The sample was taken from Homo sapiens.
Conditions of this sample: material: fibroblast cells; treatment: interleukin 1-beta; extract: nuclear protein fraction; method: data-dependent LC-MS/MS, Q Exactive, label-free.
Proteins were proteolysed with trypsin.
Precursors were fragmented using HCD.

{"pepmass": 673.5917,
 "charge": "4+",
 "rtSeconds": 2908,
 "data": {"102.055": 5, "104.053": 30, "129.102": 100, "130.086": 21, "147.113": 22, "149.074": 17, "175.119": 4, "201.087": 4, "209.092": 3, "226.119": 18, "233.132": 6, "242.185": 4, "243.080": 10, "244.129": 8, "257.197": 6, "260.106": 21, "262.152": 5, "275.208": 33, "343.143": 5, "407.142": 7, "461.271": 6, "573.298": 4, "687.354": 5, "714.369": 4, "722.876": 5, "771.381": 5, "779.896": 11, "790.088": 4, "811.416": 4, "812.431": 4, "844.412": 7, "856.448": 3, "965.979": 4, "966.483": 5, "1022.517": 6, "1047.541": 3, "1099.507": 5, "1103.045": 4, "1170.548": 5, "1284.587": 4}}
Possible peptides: {"MQM[Oxidation]LKLDKENALDRAEQAEADKK": "50%", "MQM[Oxidation]LKLDKENAIDRAEQAEADKK": "50%"}
Observed mass: 2690.338 Da
Explained peaks (top candidate):
imm(E): 102.055
imm(M): 104.053
y1-H2O: 129.102
y1-NH3: 130.086
y1: 147.113
internal AE: 201.087
internal LK: 242.185
b2-NH3: 243.080
internal DK: 244.129
y2-H2O: 257.197
b2: 260.106
y2: 275.208
b3-CH4SO: 343.143
b3: 407.142
y4: 461.271
y10++: 573.298
y12++: 687.354
y13-NH3++: 714.369
y13++: 722.876
y14-NH3++: 771.381
y14++: 779.896
y21+++: 811.416
b7-CH4SO: 812.431
y15++: 844.412
y17++: 965.979
y17++ M+1: 966.483
y18++: 1022.517